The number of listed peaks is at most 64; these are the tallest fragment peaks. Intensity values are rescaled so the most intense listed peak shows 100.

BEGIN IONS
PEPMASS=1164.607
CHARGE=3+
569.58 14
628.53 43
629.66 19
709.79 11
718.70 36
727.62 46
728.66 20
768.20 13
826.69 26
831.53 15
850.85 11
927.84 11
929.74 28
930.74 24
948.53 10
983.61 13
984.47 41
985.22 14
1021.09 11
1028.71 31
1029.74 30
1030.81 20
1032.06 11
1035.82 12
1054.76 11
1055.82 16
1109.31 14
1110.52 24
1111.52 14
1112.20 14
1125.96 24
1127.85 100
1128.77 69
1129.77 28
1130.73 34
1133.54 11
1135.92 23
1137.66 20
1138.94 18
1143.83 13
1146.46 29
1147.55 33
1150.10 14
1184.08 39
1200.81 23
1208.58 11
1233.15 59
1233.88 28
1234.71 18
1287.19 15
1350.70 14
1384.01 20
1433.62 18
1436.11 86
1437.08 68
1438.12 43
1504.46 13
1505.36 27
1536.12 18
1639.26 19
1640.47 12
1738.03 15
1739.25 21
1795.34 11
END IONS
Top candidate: DLQQPSM(+15.99)LVVPDIQDVYVPVENGLVVPVAEGR, 0.90
Formula: C155H251N39O50S | Monoisotopic mass: 3490.8018 Da | Cleavages seen: 9 of 31 | Measured neutral mass: 3490.799 Da | Order not fixed by the main ion series: D1-Q4, P5-L8, P11-Y17, P19-L24, P27-R32
Peaks accounted for:
1127.85 → b10
1436.11 → y14
1128.77 → b10 iso1
1437.08 → y14 iso1
1233.15 → y23++
727.62 → y7
628.53 → y6
718.70 → y14++
1028.71 → b9
929.74 → b8
826.69 → y8
1125.96 → y21-H2O++
728.66 → y7 iso1
629.66 → y6 iso1
768.20 → y15++
1504.46 → y28++

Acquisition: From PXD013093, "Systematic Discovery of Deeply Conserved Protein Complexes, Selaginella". The analysed material came from Selaginella moellendorffii. Recorded for this sample: run type: fraction series; material: green tissue; extract: native protein extract, size exclusion chromatography; fraction: SEC fraction 06. The sample was digested using trypsin. The spectra were recorded on Orbitrap Fusion Lumos. Fragment masses are of low resolution, good to about 0.5 m/z.